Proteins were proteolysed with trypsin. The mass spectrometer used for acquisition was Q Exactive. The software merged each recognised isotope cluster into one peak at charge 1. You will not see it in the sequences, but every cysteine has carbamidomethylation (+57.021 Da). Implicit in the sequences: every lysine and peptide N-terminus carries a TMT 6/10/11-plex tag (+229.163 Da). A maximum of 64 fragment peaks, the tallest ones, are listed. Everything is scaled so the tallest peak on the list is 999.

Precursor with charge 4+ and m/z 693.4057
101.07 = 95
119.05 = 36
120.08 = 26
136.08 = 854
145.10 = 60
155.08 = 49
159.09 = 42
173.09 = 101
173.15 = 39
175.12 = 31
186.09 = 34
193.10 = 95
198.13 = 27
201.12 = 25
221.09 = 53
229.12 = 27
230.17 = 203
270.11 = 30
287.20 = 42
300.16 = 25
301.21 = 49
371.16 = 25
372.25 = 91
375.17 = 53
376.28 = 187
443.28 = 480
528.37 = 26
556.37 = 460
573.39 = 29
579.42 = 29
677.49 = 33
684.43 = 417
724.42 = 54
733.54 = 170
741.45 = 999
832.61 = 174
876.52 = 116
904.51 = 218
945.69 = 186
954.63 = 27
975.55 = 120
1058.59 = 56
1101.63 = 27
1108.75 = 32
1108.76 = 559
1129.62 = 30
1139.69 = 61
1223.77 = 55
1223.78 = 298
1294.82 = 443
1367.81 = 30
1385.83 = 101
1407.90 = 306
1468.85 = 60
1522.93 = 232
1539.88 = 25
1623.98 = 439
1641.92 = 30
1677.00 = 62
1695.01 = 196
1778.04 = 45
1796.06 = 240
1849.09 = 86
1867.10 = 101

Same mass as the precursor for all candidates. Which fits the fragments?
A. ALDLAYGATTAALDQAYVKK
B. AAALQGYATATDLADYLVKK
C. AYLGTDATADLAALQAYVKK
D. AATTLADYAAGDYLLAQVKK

Choice B, AAALQGYATATDLADYLVKK. Ion matches (b and y): 5 for A, 21 for B, 4 for C and 5 for D.

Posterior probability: 99%
Fragment ions: imm Q at 101.07, imm Y at 136.08, internal AT-CO at 145.10, internal AT-H2O at 155.08, internal AT at 173.09, internal QG at 186.09, internal GY-CO at 193.10, internal DL-CO at 201.12, internal GY at 221.09, internal DL at 229.12, whole tag at 230.17, internal DLA at 300.16, b1 at 301.21, b2 at 372.25, y1 at 376.28, b3 at 443.28, a4 at 528.37, b4 at 556.37, b5 at 684.43, b6-NH3 at 724.42, y2 at 733.54, b6 at 741.45, y3 at 832.61, a7 at 876.52, b7 at 904.51, y4 at 945.69, b8 at 975.55, b9-H2O at 1058.59, y5 at 1108.75, b10-H2O at 1129.62, y6 at 1223.77, y7 at 1294.82, y8 at 1407.90, y9 at 1522.93, y10 at 1623.98, y11-H2O at 1677.00, y11 at 1695.01, y12-H2O at 1778.04, y12 at 1796.06, y13-H2O at 1849.09, y13 at 1867.10